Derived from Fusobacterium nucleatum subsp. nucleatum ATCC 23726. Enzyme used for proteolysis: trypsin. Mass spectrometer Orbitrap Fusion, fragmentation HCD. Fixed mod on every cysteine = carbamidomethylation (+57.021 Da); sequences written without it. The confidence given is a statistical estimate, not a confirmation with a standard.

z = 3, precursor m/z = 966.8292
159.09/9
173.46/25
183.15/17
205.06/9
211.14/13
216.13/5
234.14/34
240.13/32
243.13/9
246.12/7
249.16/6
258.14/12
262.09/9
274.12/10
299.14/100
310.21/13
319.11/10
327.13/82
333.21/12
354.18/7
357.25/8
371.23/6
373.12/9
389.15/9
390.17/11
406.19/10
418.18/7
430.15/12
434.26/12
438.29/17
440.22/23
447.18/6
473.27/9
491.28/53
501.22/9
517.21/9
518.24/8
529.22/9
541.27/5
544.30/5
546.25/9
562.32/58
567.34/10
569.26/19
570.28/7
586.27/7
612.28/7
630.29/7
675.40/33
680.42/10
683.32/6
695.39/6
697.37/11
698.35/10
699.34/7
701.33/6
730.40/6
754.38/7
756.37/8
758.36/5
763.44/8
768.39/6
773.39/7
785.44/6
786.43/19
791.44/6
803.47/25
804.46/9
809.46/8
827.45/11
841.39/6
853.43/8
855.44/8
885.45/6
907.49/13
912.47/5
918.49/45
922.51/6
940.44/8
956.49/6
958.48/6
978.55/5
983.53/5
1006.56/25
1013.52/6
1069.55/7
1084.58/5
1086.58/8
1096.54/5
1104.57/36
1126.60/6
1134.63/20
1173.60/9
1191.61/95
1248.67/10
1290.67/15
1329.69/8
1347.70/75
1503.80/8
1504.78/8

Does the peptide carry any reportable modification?
Yes, modified as follows: oxidation on M12.

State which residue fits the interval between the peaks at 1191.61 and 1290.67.
The distance between the peaks is 99.06, which fits the residue mass of valine (V), 99.07.

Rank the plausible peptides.
YYIEKPIVQGGM(ox)GVGVSWDQLAGTVSK, 99%

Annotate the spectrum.
W immonium at 159.09, PI-CO internal at 183.15, GM(ox) internal at 205.06, PI internal at 211.14, y2-H2O at 216.13, y2 at 234.14, EK-H2O internal at 240.13, SW-CO internal at 246.12, EK internal at 258.14, GGM(ox) internal at 262.09, SW internal at 274.12, a2 at 299.14, PIV internal at 310.21, GGM(ox)G internal at 319.11, b2 at 327.13, y3 at 333.21, IEK internal at 371.23, SWD internal at 389.15, y4 at 434.26, b3 at 440.22, y5-H2O at 473.27, y5 at 491.28, a4 at 541.27, y6-H2O at 544.30, y6 at 562.32, b4 at 569.26, y7 at 675.40, b5 at 697.37, b12++ at 698.35, y8-NH3 at 786.43, y8 at 803.47, b7 at 907.49, y9 at 918.49, b8 at 1006.56, y10 at 1104.57, b9 at 1134.63, y11-H2O at 1173.60, y11 at 1191.61, b11 at 1248.67, y12 at 1290.67, y13-H2O at 1329.69, y13 at 1347.70, y15 at 1503.80

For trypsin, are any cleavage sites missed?
No missed sites.

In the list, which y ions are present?
y2, y3, y4, y5, y6, y7, y8, y9, y10, y11, y12, y13 and y15.